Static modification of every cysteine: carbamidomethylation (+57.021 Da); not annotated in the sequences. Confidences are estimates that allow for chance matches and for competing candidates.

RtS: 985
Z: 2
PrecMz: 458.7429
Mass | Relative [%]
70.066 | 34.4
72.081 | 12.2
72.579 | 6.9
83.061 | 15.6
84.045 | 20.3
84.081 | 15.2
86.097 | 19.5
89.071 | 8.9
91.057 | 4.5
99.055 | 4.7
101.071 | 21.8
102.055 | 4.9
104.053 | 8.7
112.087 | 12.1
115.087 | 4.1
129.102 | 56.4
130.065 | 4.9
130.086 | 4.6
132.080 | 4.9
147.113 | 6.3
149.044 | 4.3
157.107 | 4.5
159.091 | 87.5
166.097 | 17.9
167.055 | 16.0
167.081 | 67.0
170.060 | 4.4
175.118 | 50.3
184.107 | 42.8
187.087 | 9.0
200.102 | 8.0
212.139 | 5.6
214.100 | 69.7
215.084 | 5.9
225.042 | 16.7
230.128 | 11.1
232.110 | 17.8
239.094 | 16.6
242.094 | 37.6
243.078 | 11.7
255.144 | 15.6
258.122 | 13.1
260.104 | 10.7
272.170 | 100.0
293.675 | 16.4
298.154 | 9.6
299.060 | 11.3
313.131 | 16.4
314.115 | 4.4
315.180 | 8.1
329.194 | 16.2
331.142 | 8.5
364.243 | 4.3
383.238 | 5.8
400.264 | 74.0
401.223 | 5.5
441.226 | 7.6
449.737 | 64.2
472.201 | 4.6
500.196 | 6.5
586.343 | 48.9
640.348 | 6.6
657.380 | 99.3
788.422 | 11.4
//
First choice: QMAWKPR
Match confidence: 99%
Other candidates: none
Calculated monoisotopic mass: 915.4749 Da
Bonds covered: 6 of 6
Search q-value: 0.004
Protein: Alginate export domain-containing protein (NITMOv2_4425, A0A0K2GIM6)
Protein's organism: Nitrospira moscoviensis
Neutral mass: 915.471 Da
Stretches of unproven order: none
Interpreted peaks: 70.07 = immonium P | 84.05 = immonium Q-NH3 | 84.08 = immonium K-NH3 | 101.07 = a1 | 104.05 = immonium M | 112.09 = immonium R-NH3 | 157.11 = y1-H2O | 159.09 = immonium W | 175.12 = y1 | 230.13 = int(AW-CO) | 232.11 = a2 | 242.09 = b2-H2O | 243.08 = b2-NH3 | 255.14 = y2-NH3 | 258.12 = int(AW) | 260.10 = b2 | 272.17 = y2 | 293.68 = y4^2 | 313.13 = b3-H2O | 314.12 = b3-NH3 | 315.18 = int(WK) | 329.19 = y5^2 | 331.14 = b3 | 383.24 = y3-NH3 | 400.26 = y3 | 449.74 = parent-H2O^2 | 500.20 = b4-NH3 | 586.34 = y4 | 640.35 = y5-NH3 | 657.38 = y5 | 788.42 = y6

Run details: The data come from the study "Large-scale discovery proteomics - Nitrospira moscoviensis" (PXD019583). Source species: Nitrospira moscoviensis. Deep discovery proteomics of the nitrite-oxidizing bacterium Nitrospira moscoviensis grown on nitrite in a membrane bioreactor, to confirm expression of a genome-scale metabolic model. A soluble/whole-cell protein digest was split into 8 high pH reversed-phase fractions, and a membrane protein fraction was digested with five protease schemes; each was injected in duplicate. Sample conditions: run type: fraction series; strain: M-1; genome: NZ_CP011801.1; material: cells; medium: NOB mineral salts medium with nitrite; setting: membrane bioreactor, steady state; extract: soluble protein fraction, high pH reversed-phase fractionated; fraction: high pH fraction 8. Digestion was done with trypsin. Acquisition was done on Q Exactive.